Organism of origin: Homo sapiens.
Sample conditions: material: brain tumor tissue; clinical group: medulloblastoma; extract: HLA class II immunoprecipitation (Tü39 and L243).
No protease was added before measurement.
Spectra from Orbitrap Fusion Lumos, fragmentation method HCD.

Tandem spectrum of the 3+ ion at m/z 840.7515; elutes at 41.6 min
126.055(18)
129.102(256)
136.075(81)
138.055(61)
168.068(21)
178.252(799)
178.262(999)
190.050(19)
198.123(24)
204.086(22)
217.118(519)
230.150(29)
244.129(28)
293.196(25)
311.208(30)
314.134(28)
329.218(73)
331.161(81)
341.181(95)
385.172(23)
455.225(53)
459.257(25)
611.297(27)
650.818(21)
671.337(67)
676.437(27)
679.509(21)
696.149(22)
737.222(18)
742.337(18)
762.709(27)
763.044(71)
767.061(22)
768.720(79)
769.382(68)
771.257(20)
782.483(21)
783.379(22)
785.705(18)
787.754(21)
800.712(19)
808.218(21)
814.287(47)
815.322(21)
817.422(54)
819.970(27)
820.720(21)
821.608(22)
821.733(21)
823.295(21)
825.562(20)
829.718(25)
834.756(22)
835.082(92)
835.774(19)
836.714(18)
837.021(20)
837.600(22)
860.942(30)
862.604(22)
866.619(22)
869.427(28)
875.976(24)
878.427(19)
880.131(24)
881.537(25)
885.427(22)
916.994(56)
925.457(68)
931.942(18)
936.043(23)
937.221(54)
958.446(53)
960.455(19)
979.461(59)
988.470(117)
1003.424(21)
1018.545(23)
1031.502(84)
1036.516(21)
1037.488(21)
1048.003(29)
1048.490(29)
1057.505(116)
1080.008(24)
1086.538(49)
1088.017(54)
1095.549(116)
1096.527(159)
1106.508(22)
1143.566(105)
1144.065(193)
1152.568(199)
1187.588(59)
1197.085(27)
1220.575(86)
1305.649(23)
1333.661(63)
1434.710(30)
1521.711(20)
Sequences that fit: {"KSLPSEASEQYLTKASEPDKNPT": "secure"}
Modifications: none; Precursor error: -2.6 ppm; Explained intensity: 42%; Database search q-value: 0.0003; Species: Homo sapiens; Residues whose order the peaks leave open: K1-L3, S5-Q10, P18-D19, P22-T23
Explained peaks: y2 (217.12), y3 (331.16), y4 (459.26), y6 (671.34), y9 (958.45), y10 (1086.54), y11 (1187.59), y19 2+ (1048.00), y20 2+ (1096.53), b3 (329.22), b10 (1057.51), b11 (1220.58), b12 (1333.66), b13 (1434.71), b15 2+ (817.42), b16 2+ (860.94), b17 2+ (925.46), b19 2+ (1031.50), b20 2+ (1095.55), b21 2+ (1152.57), y3-NH3 (314.13), y20-NH3 2+ (1088.02), b2-H2O (198.12), b3-H2O (311.21), b8-NH3 (783.38), b21-H2O 2+ (1143.57), b21-NH3 2+ (1144.07), parent-H2O 3+ (834.76), parent-NH3 3+ (835.08), PDK internal (341.18), PSEA internal (385.17), PDKN internal (455.23), imm Y (136.08)